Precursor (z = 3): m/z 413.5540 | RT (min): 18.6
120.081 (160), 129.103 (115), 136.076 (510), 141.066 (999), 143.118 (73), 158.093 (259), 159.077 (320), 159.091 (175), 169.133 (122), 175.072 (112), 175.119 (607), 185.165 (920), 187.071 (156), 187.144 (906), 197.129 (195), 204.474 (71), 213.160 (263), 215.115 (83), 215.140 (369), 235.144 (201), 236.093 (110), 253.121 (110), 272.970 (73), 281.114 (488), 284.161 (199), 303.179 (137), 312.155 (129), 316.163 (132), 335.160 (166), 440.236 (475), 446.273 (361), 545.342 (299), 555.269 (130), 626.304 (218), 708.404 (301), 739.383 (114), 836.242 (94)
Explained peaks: 158.093: y1-NH3; 159.077: a2; 175.119: y1; 187.071: b2; 303.179: y2; 440.236: y3; 555.269: y4; 626.304: y5; 739.383: y6
Proposed peptide: ADTLVIADHQR 99%
Molecular formula: C52H87N17O18; Calculated mass: 1237.6415 Da; Precursor error: -1.1 ppm; Bonds covered: 7 of 10; Stretches of unproven order: A1-D2, T3-V5

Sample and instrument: Sample details: organism: Pseudomonas aeruginosa; strain: PAO1; material: cells. Proteolytic enzyme: trypsin. Instrument = Q Exactive HF; fragmentation = HCD.